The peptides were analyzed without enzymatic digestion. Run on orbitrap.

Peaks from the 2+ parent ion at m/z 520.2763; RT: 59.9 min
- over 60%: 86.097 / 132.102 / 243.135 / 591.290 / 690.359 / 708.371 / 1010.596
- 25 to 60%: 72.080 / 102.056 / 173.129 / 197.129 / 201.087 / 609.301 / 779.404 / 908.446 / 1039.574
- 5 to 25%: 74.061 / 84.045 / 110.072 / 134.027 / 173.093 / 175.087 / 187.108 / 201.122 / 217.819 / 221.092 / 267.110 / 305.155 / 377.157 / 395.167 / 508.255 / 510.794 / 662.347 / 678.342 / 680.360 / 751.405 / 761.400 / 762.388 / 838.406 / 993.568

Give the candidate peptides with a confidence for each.
- HEQLTVAEI (confidence 99%)

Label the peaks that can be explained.
132.102 → y1
267.110 → b2
395.167 → b3
508.255 → b4
609.301 → b5
305.155 → b5(2+)
708.371 → b6
779.404 → b7
908.446 → b8
243.135 → y2-18
377.157 → b3-18
591.290 → b5-18
690.359 → b6-18
761.400 → b7-18
762.388 → b7-17
173.093 → int(AE-28)
173.129 → int(TV-28)
201.087 → int(AE)
201.122 → int(TV)
72.080 → immonium V
74.061 → immonium T
84.045 → immonium E-18
86.097 → immonium L/I
102.056 → immonium E
110.072 → immonium H

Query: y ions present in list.
y1.